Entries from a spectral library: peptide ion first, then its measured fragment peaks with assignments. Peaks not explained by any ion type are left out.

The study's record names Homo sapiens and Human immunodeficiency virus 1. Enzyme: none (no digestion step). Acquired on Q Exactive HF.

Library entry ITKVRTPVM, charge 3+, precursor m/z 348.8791
- x:86.096 height:10000 label:imm. L/I
- x:867.577 height:6890 label:a8
- x:150.058 height:6338 label:y1
- x:104.053 height:4033 label:imm. M
- x:681.440 height:3352 label:b6-H2O
- x:187.144 height:2035 label:a2
- x:768.508 height:1294 label:a7
- x:215.139 height:1239 label:b2
- x:84.081 height:1078 label:imm. K-NH3
- x:699.451 height:791 label:b6
- x:895.571 height:635 label:b8
- x:796.502 height:575 label:b7
- x:931.540 height:573 label:y8
- x:702.397 height:552 label:y6
- x:74.060 height:495 label:imm. T
- x:230.150 height:331 label:int TK
- x:877.561 height:301 label:b8-H2O
- x:197.129 height:257 label:b2-H2O
- x:454.277 height:216 label:int VRTP
- x:830.491 height:214 label:y7
How sure: 99%

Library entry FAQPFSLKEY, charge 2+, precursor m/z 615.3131
- x:101.071 height:10000 label:imm. Q
- x:883.456 height:9497 label:y7
- x:120.081 height:9253 label:imm. F
- x:86.096 height:4897 label:imm. L/I
- x:219.113 height:4644 label:b2
- x:191.118 height:4163 label:a2
- x:993.496 height:3647 label:y8-H2O
- x:347.172 height:2800 label:b3
- x:136.076 height:2556 label:imm. Y
- x:439.219 height:2539 label:y3
- x:182.081 height:2444 label:y1
- x:573.340 height:2189 label:int PFSLK
- x:702.382 height:2146 label:int PFSLKE
- x:639.335 height:1665 label:y5
- x:293.113 height:1622 label:y2-H2O
- x:332.161 height:1326 label:int PFS
- x:445.245 height:1172 label:int PFSL
- x:786.405 height:962 label:y6
- x:552.303 height:834 label:y4
- x:242.186 height:766 label:int LK
- x:102.055 height:748 label:imm. E
- x:200.103 height:741 label:int AQ
- x:245.128 height:696 label:int PF
- x:865.446 height:692 label:y7-H2O
- x:458.261 height:618 label:int SLKE
- x:314.150 height:576 label:int PFS-H2O
- x:217.134 height:571 label:int PF-CO
- x:201.124 height:465 label:int SL
- x:329.218 height:445 label:int SLK
- x:319.177 height:440 label:a3
How sure: 99%

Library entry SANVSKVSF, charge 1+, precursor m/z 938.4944
- x:686.382 height:10000 label:b7
- x:773.414 height:2898 label:b8
- x:372.187 height:2392 label:b4
- x:668.373 height:2385 label:b7-H2O
- x:459.219 height:1760 label:b5
- x:587.314 height:1704 label:b6
- x:567.313 height:1628 label:y5
- x:480.282 height:1108 label:y4
- x:273.119 height:1048 label:b3
- x:344.193 height:1026 label:a4
- x:920.483 height:877 label:prec-H2O
- x:442.193 height:599 label:b5-NH3
- x:755.404 height:544 label:b8-H2O
- x:441.209 height:532 label:b5-H2O
- x:216.134 height:512 label:int SK
- x:658.388 height:470 label:a7
- x:315.203 height:373 label:int VSK
- x:780.425 height:347 label:y7
- x:666.382 height:299 label:y6
- x:570.288 height:214 label:b6-NH3
- x:431.225 height:161 label:a5
- x:569.304 height:147 label:b6-H2O
- x:549.303 height:140 label:y5-H2O
- x:214.119 height:137 label:int NV
- x:355.161 height:135 label:b4-NH3
- x:297.192 height:134 label:int VSK-H2O
- x:402.235 height:133 label:int SKVS
- x:186.124 height:130 label:int NV-CO
- x:429.246 height:112 label:int NVSK
- x:745.420 height:105 label:a8
- x:301.151 height:103 label:int NVS
How sure: 99%

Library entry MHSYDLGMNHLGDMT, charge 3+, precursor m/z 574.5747
- x:136.076 height:10000 label:imm. Y
- x:269.107 height:5845 label:b2
- x:1471.608 height:4367 label:b13
- x:120.066 height:3960 label:y1
- x:1203.509 height:3018 label:y11
- x:1453.599 height:1836 label:y13
- x:251.102 height:1415 label:y2
- x:634.229 height:1194 label:b5
- x:1186.489 height:1116 label:b10
- x:337.154 height:863 label:y6 2+
- x:356.139 height:816 label:b3
- x:366.130 height:800 label:y3
- x:241.112 height:743 label:a2
- x:1436.569 height:742 label:y13-NH3
- x:1049.416 height:725 label:b9
- x:804.334 height:543 label:b7
- x:1572.658 height:497 label:y14-H2O
- x:918.377 height:456 label:y8
- x:423.199 height:444 label:int HLGD
- x:338.128 height:435 label:b3-H2O
How sure: 99%

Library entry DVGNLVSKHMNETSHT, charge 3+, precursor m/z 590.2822
- x:187.108 height:10000 label:a2
- x:1554.732 height:7461 label:y14
- x:1270.583 height:2966 label:y11
- x:1768.824 height:2637 label:prec
- x:1536.708 height:2330 label:y14-H2O
- x:1171.515 height:2301 label:y10
- x:215.103 height:2181 label:b2
- x:956.388 height:2128 label:y8
- x:1383.668 height:1393 label:y12
- x:285.156 height:1147 label:int GNL
- x:499.249 height:1045 label:b5
- x:819.329 height:930 label:y7
- x:1497.709 height:842 label:y13
- x:257.124 height:797 label:y2
- x:1252.574 height:776 label:y11-H2O
- x:1153.502 height:731 label:y10-H2O
- x:688.289 height:667 label:y6
- x:1407.679 height:655 label:b13-H2O
- x:386.167 height:478 label:b4
- x:272.124 height:426 label:b3
How sure: 99%